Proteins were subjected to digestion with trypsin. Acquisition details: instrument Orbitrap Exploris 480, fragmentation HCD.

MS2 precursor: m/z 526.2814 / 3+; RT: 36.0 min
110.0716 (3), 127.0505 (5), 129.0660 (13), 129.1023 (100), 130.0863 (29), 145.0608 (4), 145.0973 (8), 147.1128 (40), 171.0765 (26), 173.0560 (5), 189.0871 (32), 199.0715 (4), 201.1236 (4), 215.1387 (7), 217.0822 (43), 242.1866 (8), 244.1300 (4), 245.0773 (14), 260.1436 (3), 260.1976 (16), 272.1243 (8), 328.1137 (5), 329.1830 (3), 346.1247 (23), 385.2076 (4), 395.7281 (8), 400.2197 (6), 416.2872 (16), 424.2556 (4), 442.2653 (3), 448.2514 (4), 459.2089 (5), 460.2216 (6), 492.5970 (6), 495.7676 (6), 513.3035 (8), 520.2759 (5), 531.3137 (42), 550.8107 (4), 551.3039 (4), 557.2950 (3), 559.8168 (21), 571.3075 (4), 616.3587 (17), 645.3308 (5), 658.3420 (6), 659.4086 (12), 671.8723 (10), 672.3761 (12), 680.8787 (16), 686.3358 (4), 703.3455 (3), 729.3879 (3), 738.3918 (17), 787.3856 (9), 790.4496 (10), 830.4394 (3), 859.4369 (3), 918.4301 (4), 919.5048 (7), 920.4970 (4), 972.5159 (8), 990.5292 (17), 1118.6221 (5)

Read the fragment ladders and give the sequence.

Charge 3+ and m/z 526.2814 put the neutral mass of the precursor at 1575.822 Da.

y series, reading in from the C-terminus, initial value water plus a proton (19.018):
y1 147.1128: +128.0950 = K
y2 260.1976: +113.0848 = L/I
y 416.2872: +156.0896 = a gap, perhaps R, or G + V
y 531.3137: +115.0265 = maybe D
y 659.4086: +128.0949 = K
y 790.4496: +131.0410 = M
y 990.5292: +200.0796 = a gap, perhaps A + E
y 1118.6221: +128.0929 = K
Between the last y ion and the whole peptide (MH+): 458.21 = residues not identified by this step

The b series is read from the N-terminus and starts from a proton (1.007):
b2 217.0822: +216.0749 = a gap, perhaps D + T, or E + S
b3 346.1247: +129.0425 = E
b4 459.2089: +113.0842 = L/I
b6 658.3420: +199.1331 = a gap, perhaps A + K
b7 787.3856: +129.0436 = E
b8 918.4301: +131.0445 = M

Between the cleavages of b 658.3420 and y 990.5292, by the precursor mass: 71.03 = A

What the steps support is [gap 216.0749]ELKAEMK[gap 115.0265][gap 156.0896]LK; they leave the rest open. Each L may be isoleucine.

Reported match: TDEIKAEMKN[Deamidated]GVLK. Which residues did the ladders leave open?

TD weighs 216.075, for the gap of 216.0749.
N[Deamidated] weighs 115.027, for the gap of 115.0265.
GV weighs 156.090, for the gap of 156.0896.
Peptide mass: 1575.818 Da (calculated).

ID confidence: near certain
Assigned peaks: 147.1128 y1, 260.1976 y2, 416.2872 y4, 531.3137 y5, 659.4086 y6, 790.4496 y7, 395.7281 y7++, 990.5292 y9, 495.7676 y9++, 1118.6221 y10, 559.8168 y10++, 616.3587 y11++, 680.8787 y12++, 738.3918 y13++, 492.5970 y13+++, 217.0822 b2, 346.1247 b3, 459.2089 b4, 658.3420 b6, 787.3856 b7, 918.4301 b8, 129.1023 y1-H2O, 130.0863 y1-NH3, 242.1866 y2-H2O, 972.5159 y9-H2O, 550.8107 y10-H2O++, 551.3039 y10-NH3++, 671.8723 y12-H2O++, 729.3879 y13-H2O++, 199.0715 b2-H2O, 328.1137 b3-H2O, 189.0871 a2, 520.2759 p-H2O+++, 145.0608 internal N[Deamidated]G-CO, 173.0560 internal N[Deamidated]G, 244.1300 internal KN[Deamidated], 245.0773 internal DE, 260.1436 internal MK, 272.1243 internal N[Deamidated]GV, 329.1830 internal KAE, 385.2076 internal N[Deamidated]GVL, 400.2197 internal KN[Deamidated]GV, 442.2653 internal EIKA, 460.2216 internal KAEM, 672.3761 y12-H2O++ isotope